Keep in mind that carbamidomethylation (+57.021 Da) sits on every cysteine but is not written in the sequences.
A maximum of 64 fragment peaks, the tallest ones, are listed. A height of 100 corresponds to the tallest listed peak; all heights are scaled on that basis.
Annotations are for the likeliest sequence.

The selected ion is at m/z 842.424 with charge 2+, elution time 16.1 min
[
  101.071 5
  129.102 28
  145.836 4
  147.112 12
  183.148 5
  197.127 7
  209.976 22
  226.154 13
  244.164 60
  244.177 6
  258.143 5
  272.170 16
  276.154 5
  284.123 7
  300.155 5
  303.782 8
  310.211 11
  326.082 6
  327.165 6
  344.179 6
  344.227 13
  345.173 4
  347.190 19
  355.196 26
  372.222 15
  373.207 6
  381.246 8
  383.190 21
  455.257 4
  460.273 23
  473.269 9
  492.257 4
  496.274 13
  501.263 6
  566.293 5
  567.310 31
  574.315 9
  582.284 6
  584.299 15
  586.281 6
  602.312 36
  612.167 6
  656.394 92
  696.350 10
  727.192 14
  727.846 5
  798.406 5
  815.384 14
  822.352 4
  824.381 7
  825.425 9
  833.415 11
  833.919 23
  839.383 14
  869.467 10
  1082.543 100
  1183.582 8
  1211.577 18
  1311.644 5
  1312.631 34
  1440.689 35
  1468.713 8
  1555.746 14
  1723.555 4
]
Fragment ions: {"147.11": "y1", "244.16": "y2", "373.21": "y3", "501.26": "y4", "815.38": "y7", "1082.54": "y10", "1211.58": "y11", "1312.63": "y12", "1468.71": "y14", "1555.75": "y15", "372.22": "b4", "473.27": "b5", "602.31": "b6", "869.47": "b9", "492.26": "b10^2", "1183.58": "b12", "1311.64": "b13", "1440.69": "b14", "129.10": "y1-18", "226.15": "y2-18", "355.20": "b4-17", "455.26": "b5-18", "584.30": "b6-18", "344.23": "a4", "574.32": "a6", "833.42": "parent-18^2", "833.92": "parent-17^2", "258.14": "internal GVT", "345.17": "internal SGVT", "582.28": "internal PAVNAE", "101.07": "immonium Q"}
Best hit: KSGVTEPAVNAEQEPK (prob. 99%)
Modified residues: none | Formula: C71H118N20O27 | Theoretical neutral mass: 1682.8475 Da | Intensity explained: 58% | Backbone bonds with an ion: 11 of 15 | Neutral mass: 1682.833 Da | Peptide ends: one end was not made by the enzyme

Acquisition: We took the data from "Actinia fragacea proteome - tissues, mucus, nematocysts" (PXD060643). Material from Actinia fragacea was analysed. Conditions of this sample: extract: SDT buffer protein extract, trypsin digest. Digestion protease: trypsin. Setup: Q Exactive HF, HCD.